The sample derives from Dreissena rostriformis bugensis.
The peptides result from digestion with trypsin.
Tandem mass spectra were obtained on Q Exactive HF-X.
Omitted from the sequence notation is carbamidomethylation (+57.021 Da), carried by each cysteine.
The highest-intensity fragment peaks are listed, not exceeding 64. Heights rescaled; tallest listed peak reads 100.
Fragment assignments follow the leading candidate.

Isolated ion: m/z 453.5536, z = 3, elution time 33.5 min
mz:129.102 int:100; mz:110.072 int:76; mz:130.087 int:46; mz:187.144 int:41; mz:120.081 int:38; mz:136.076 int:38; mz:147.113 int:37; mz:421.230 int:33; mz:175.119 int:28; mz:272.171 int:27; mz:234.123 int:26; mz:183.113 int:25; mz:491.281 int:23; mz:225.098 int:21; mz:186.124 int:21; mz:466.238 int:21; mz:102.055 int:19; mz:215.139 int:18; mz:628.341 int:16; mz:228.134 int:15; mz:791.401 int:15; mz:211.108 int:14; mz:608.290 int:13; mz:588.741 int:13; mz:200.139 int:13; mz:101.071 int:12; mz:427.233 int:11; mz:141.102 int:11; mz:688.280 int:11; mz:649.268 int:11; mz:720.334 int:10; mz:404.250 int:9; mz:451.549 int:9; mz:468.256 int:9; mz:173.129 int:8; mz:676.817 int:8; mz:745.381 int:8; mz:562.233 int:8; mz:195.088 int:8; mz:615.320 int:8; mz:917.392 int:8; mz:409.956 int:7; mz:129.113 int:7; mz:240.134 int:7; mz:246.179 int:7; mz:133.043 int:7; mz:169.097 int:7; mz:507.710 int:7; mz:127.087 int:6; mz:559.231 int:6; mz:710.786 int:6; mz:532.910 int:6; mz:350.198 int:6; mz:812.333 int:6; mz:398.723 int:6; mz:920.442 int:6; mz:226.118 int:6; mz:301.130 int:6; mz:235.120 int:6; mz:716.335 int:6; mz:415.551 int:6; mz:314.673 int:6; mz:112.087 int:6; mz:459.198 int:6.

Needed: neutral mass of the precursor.
First m/z − 1.00728, then × 3: 1357.639 Da.

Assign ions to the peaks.
175.119	y1
688.280	y5
917.392	y7
459.198	y7^2+
215.139	b2
507.710	y8-17^2+
920.442	b8-17
187.144	a2
101.071	immonium Q
102.055	immonium E
110.072	immonium H
112.087	immonium R-17
129.113	immonium R
133.043	immonium C(cam)

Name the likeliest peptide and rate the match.
TLLNTQEHCSR
Probability correct: 0.99

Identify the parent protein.
Uncharacterized protein (DPMN_067572, A0A9D3YW13, Dreissena polymorpha), residues 229 to 239.

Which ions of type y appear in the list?
y1, y5 and y7.

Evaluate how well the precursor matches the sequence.
Calculated m/z 453.5542 implies an error of -1.4 ppm.